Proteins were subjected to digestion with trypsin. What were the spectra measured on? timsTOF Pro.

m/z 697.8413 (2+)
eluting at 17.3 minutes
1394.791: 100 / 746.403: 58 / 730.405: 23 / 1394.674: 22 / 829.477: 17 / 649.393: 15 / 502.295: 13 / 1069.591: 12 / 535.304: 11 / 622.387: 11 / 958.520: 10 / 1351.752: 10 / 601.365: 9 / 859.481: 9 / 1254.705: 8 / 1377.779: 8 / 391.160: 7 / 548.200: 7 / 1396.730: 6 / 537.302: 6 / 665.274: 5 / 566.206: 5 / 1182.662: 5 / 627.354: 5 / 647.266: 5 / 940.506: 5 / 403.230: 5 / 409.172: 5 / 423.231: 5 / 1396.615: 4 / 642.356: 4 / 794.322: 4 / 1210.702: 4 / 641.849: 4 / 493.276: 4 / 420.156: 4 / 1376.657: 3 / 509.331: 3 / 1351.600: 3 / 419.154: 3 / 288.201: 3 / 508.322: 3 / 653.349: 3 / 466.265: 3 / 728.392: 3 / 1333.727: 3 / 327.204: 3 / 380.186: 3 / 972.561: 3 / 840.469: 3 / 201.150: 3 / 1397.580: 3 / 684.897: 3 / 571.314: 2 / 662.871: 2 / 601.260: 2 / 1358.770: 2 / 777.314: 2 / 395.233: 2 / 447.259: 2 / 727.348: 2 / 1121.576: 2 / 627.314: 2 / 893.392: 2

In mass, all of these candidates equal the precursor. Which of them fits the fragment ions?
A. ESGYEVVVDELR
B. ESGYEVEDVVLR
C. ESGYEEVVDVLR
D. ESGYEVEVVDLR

Candidate D. b and y ions with a match: 7 for A, 9 for B, 9 for C and 12 for D.

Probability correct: 0.99
Peak annotations:
y2	288.201
y3	403.230
b4-H2O	419.154
y4	502.295
b5-H2O	548.200
b5	566.206
y5	601.365
b6-H2O	647.266
b6	665.274
y6	730.405
b7	794.322
y7	829.477
b8	893.392
y8-H2O	940.506
y8	958.520
y9	1121.576
p	1394.674